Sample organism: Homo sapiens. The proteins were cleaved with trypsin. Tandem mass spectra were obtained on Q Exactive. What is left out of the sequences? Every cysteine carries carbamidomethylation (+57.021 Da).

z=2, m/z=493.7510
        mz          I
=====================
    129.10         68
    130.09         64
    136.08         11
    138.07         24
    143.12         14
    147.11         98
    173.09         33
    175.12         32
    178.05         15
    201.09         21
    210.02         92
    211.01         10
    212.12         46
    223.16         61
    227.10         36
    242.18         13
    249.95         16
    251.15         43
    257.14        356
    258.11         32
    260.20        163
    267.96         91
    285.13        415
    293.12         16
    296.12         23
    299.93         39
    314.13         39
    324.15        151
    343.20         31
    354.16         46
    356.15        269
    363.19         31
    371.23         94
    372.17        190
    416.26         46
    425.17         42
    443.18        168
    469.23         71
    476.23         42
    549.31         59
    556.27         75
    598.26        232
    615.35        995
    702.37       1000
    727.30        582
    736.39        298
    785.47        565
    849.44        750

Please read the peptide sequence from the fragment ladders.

The precursor appears at m/z 493.7510 with charge 2+; its neutral mass is 985.487 Da.

We read the y series from the C-terminus, starting from water plus a proton (19.018):
y1 147.11: +128.09 = K
y2 260.20: +113.09 = L/I
y(n) 702.37: +442.17 = residues not identified by this step
y(n) 849.44: +147.07 = F
From the last y ion to the intact peptide (MH+): 137.05 = H

Stepping through the b ions from the N-terminus, beginning from a proton (1.007):
b2 285.13: +284.12 = a gap (could be F + H, in either order)
b3 372.17: +87.04 = S
b5 598.26: +226.09 = a gap (could be E + P, in either order)
b6 727.30: +129.04 = E
Delta mass, final b ion to full peptide (MH+ minus water): 241.18 = a gap (could be K + L/I, in either order)

The steps fix HFS[226.09 Da]ELK, where a mass stands for residues that they leave open. L stands for leucine or isoleucine, which have the same mass.

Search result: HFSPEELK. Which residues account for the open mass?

226.09 = PE (calculated 226.095)
Calculated mass 985.487 Da; observed 985.487 Da.

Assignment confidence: 0.99
Ion assignments:
* 702.37 = y6
* 849.44 = y7
* 727.30 = b6
* 285.13 = b2
* 257.14 = a2
* 356.15 = internal-PEE
* 598.26 = b5
* 372.17 = b3
* 443.18 = internal-SPEE
* 260.20 = y2
* 147.11 = y1
* 371.23 = y3-H2O
* 469.23 = internal-PEEL
* 129.10 = y1-H2O
* 130.09 = y1-NH3
* 354.16 = b3-H2O
* 314.13 = internal-SPE
* 227.10 = internal-PE
* 296.12 = internal-SPE-H2O
* 242.18 = y2-H2O